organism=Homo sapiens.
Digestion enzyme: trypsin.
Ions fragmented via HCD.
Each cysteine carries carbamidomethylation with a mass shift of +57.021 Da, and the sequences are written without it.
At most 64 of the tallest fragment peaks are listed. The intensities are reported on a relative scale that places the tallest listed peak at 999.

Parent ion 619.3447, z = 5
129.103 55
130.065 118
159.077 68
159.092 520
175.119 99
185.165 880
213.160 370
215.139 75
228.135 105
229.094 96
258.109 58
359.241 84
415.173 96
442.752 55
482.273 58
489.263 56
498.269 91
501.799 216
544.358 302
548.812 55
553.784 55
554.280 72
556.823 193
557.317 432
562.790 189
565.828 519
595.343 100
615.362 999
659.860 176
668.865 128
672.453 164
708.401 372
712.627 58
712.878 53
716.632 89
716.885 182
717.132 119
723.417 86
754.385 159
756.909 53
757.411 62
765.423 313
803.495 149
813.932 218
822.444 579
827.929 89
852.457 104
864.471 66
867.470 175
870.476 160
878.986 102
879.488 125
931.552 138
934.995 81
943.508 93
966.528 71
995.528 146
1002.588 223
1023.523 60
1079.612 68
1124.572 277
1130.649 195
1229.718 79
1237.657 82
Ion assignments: 175.12 [y1] | 359.24 [y3] | 544.36 [y5] | 672.45 [y6] | 803.50 [y7] | 931.55 [y8] | 1002.59 [y9] | 501.80 [y9^2] | 1130.65 [y10] | 565.83 [y10^2] | 1229.72 [y11] | 615.36 [y11^2] | 708.40 [y12^2] | 765.42 [y13^2] | 822.44 [y14^2] | 878.99 [y15^2] | 943.51 [y16^2] | 213.16 [b2] | 1079.61 [b10] | 668.87 [b12^2] | 557.32 [y10-NH3^2] | 756.91 [y13-NH3^2] | 813.93 [y14-NH3^2] | 870.48 [y15-NH3^2] | 935.00 [y16-NH3^2] | 595.34 [b11-H2O^2] | 659.86 [b12-H2O^2] | 185.17 [a2] | 159.08 [int. TG] | 215.14 [int. LT] | 228.14 [int. IN] | 229.09 [int. NN] | 258.11 [int. QE] | 415.17 [int. NNW] | 482.27 [int. PRLD] | 723.42 [int. PRLDLQ] | 159.09 [immonium W] | 757.41 [y13-NH3^2+i] | 879.49 [y15^2+i]
Candidate sequences:
1) VLTGNPRLDLQEINNWVQAQMKGKLAR, 0.99
Monoisotopic mass: 3091.6713 Da
Share of listed intensity explained: 76%
Cleavages seen: 16 of 26
Taxon: Homo sapiens
Residues whose order the peaks leave open: V1-L2, T3-L10, G23-K24, L25-A26